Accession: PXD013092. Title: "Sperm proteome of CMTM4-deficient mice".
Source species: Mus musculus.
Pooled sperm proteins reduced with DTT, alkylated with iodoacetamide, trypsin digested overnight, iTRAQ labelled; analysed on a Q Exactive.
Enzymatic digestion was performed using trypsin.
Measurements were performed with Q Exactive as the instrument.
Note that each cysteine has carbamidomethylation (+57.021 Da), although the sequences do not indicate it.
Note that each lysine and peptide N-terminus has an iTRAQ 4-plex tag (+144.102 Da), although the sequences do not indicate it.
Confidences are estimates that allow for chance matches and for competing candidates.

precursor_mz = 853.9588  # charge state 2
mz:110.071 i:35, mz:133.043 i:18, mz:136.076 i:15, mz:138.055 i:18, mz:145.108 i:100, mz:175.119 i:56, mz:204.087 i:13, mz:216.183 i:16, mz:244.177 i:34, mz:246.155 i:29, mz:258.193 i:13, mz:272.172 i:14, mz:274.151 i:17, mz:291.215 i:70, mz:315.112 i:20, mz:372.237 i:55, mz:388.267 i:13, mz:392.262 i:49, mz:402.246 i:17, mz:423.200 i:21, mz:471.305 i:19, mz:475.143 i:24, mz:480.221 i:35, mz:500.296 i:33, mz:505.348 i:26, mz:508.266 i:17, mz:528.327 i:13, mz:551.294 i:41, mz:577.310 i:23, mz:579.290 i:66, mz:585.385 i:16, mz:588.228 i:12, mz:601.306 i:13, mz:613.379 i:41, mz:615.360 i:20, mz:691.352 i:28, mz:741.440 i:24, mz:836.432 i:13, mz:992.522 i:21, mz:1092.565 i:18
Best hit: VQVGSPGCCIITK, probability 99%
Mods: only the fixed ones | Elemental formula: C67[13C]6H127N19[15N]2O21S2 | Precursor error: -4.0 ppm | Explained intensity: 44% | Bonds covered: 8 of 12 | Taxon: Mus musculus | Precursor neutral mass: 1705.903 Da | Stretches of unproven order: P6-I10
Assigned peaks: 291.22 [y1], 392.26 [y2], 505.35 [y3], 1092.57 [y8], 244.18 [b1], 372.24 [b2], 471.31 [b3], 528.33 [b4], 615.36 [b5], 216.18 [a1], 315.11 [internal-PGC], 475.14 [internal-PGCC], 588.23 [internal-PGCCI], 133.04 [imm(C(cam))], 145.11 [intact tag]